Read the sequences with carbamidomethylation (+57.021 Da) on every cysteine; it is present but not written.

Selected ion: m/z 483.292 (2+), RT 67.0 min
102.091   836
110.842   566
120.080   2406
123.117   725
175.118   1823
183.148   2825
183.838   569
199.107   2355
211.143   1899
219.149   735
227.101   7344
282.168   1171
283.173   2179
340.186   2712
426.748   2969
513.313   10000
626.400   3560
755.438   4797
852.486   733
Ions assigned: y1 175.118 | y4 513.313 | y5 626.400 | y6 755.438 | y7 852.486 | y7^2+ 426.748 | b2 211.143 | b3 340.186 | a2 183.148 | internal PE-28 199.107 | internal PE 227.101
Sequence: LPEIPQLR
Estimated probability: 99%
Not ruled out: none found
Chemical formula: C44H76N12O12; Monoisotopic mass: 964.5706 Da; Matched intensity: 82%; Bond coverage: 5 of 7; Measured neutral mass: 964.569 Da

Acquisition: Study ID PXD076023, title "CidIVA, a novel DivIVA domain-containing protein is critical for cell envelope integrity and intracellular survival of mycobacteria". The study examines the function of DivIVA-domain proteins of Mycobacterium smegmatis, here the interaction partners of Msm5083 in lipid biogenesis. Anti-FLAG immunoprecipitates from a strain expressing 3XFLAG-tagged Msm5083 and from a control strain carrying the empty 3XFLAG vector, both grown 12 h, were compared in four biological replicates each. Protease used: trypsin. Instrument: orbitrap; fragmentation: HCD.